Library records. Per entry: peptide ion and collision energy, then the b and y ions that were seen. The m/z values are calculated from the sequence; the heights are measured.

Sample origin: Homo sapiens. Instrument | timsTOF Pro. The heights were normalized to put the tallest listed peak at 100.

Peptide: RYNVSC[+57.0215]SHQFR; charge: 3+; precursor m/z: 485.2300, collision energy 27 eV
294.156 60 y(4)^2
320.172 26 b(2)
322.187 51 y(2)
337.672 18 y(5)^2
390.677 18 b(6)^2
417.687 20 y(6)^2
434.215 67 b(3)
450.246 100 y(3)
461.203 24 y(7)^2
502.722 16 b(8)^2
533.283 85 b(4)
566.751 8 b(9)^2
587.305 75 y(4)
620.315 38 b(5)
640.285 22 b(10)^2
649.291 13 y(10)^2
674.337 61 y(5)
780.346 14 b(6)
834.368 36 y(6)
867.378 24 b(7)
921.400 34 y(7)
1004.437 7 b(8)

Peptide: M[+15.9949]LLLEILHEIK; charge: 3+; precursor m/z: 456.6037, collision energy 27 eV
260.197 65 y(2)
261.127 100 b(2)
263.653 91 y(4)^2
374.211 94 b(3)
389.239 56 y(3)
487.295 33 b(4)
497.800 81 y(8)^2
526.298 74 y(4)
554.342 60 y(9)^2
616.337 68 b(5)
639.382 86 y(5)
729.422 47 b(6)
752.466 68 y(6)
881.509 70 y(7)
994.593 47 y(8)

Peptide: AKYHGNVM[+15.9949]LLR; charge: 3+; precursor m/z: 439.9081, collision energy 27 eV
288.203 94 y(2)
336.167 76 b(6)^2
363.203 49 b(3)
385.701 59 b(7)^2
401.287 100 y(3)
478.261 87 y(8)^2
500.262 56 b(4)
548.323 64 y(4)
557.283 50 b(5)
559.792 60 y(9)^2
623.840 62 y(10)^2
647.391 33 y(5)
671.326 11 b(6)
761.434 21 y(6)
770.394 72 b(7)
818.455 79 y(7)
917.430 42 b(8)

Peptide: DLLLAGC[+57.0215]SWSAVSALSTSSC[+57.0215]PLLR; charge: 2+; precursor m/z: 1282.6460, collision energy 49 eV
229.118 34 b(2)
342.202 59 b(3)
455.286 37 b(4)
498.340 88 y(4)
526.324 100 b(5)
583.345 93 b(6)
658.370 8 y(5)
743.376 50 b(7)
745.403 8 y(6)
830.408 19 b(8)
832.435 52 y(7)
933.482 9 y(8)
1016.487 50 b(9)
1020.514 44 y(9)
1103.519 22 b(10)
1133.598 40 y(10)
1174.556 9 b(11)
1204.635 63 y(11)
1273.625 26 b(12)
1291.667 10 y(12)
1360.657 28 b(13)
1390.736 36 y(13)
1461.773 9 y(14)
1544.778 9 b(15)

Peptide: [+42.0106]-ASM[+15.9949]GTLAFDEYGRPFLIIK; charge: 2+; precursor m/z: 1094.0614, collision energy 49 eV
260.197 36 y(2)
348.122 38 b(3)
373.281 39 y(3)
405.144 44 b(4)
486.365 28 y(4)
506.192 100 b(5)
619.276 50 b(6)
633.433 9 y(5)
690.313 72 b(7)
730.486 56 y(6)
837.381 12 b(8)
886.587 20 y(7)
943.609 37 y(8)
952.408 2 b(9)
1081.451 12 b(10)
1106.672 37 y(9)
1235.715 21 y(10)
1244.514 10 b(11)
1301.535 9 b(12)
1350.742 23 y(11)
1457.637 9 b(13)
1497.810 20 y(12)
1568.847 33 y(13)
1681.931 12 y(14)